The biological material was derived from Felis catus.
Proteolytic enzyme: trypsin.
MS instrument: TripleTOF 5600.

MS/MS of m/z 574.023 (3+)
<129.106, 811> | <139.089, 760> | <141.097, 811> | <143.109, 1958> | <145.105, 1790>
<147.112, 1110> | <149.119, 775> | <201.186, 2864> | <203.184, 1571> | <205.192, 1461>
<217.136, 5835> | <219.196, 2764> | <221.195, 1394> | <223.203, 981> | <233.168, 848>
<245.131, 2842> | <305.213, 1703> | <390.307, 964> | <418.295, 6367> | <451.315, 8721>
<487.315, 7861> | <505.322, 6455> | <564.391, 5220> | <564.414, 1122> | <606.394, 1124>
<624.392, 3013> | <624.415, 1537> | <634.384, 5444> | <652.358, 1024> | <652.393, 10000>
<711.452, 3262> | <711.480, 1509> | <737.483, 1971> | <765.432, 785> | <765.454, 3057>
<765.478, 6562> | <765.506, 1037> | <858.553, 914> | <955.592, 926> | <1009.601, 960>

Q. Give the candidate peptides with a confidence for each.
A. [+304.2054]-LSFLPFFLK[+304.2054] - confident, 99%

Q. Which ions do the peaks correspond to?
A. 305.213 (intact tag) | 390.307 (a1+) | 418.295 (b1+) | 451.315 (y1+) | 487.315 (b2-H2O+) | 505.322 (b2+) | 624.392 (a3+) | 634.384 (b3-H2O+) | 652.393 (b3+) | 711.480 (y3+) | 737.483 (a4+) | 765.478 (b4+) | 858.553 (y4+) | 955.592 (y5+) | 1009.601 (b6+)